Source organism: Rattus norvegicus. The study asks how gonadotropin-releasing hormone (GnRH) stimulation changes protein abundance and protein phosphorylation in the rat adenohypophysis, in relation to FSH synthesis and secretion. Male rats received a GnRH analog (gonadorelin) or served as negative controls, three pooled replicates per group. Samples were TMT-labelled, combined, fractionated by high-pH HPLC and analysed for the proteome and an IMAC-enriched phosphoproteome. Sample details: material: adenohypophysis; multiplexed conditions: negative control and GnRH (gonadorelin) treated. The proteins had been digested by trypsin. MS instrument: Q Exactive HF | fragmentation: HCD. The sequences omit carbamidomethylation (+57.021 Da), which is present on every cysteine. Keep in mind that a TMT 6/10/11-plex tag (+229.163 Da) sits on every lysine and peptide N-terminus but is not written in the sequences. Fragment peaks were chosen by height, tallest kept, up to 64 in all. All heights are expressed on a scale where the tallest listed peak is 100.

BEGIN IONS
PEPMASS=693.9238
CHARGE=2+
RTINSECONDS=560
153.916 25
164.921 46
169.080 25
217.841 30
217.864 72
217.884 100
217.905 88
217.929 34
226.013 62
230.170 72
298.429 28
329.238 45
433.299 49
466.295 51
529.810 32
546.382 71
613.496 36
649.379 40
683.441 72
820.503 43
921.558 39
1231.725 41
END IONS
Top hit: VHTHHLGK 99%
PTMs: only the fixed ones
Calculated monoisotopic mass: 1385.8297 Da
Mass error: +2.4 ppm
Matched intensity: 43%
Bond coverage: 6 of 7
Species: Rattus norvegicus
Stretches of unproven order: G7-K8
Fragment ions:
433.299	y2+ +GK
546.382	y3+ +L
683.441	y4+ +H
820.503	y5+ +H
921.558	y6+ +T
529.810	y7++ +H
329.238	b1+ +V
466.295	b2+ +H
230.170	cleaved tag